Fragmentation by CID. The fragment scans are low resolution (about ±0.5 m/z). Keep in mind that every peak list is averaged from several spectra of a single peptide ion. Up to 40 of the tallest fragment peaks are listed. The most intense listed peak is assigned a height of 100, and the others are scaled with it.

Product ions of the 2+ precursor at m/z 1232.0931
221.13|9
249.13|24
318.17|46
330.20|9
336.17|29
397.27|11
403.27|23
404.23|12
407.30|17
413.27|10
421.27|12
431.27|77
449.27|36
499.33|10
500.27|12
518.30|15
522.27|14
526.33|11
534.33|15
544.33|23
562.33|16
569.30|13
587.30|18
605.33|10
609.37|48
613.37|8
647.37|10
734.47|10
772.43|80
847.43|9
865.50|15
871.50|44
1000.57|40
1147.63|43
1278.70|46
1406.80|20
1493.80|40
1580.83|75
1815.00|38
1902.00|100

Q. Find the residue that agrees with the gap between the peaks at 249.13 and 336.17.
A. That is a gap of 87.04, so it matches serine (S) (residue mass 87.03).

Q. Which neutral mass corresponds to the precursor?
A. Using (m/z − 1.00728) × 2, the mass is 2462.172 Da.

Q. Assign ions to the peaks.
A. 407.30 = y3; 522.27 = y4; 609.37 = y5; 772.43 = y6; 871.50 = y7; 1000.57 = y8; 1147.63 = y9; 1278.70 = y10; 1406.80 = y11; 1493.80 = y12; 1580.83 = y13; 1815.00 = y15; 1902.00 = y16; 249.13 = b2; 336.17 = b3; 449.27 = b4; 562.33 = b5; 318.17 = b3-H2O; 431.27 = b4-H2O; 544.33 = b5-H2O; 865.50 = b8-H2O; 221.13 = a2; 421.27 = a4; 534.33 = a5

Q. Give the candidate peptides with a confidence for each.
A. TFSLISSFSSQMFEVYSDFLK, confident, 99%

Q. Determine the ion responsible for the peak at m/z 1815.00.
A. Ion: y15. m/z: 1815.00. Corresponds to the last 15 residues (SFSSQMFEVYSDFLK), charge 1+.

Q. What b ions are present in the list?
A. b2, b3, b4 and b5.

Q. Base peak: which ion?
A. The ion y16 gives the peak at m/z 1902.00; it corresponds to the last 16 residues (SSFSSQMFEVYSDFLK), charge 1+.

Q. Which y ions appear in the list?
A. y3, y4, y5, y6, y7, y8, y9, y10, y11, y12, y13, y15 and y16.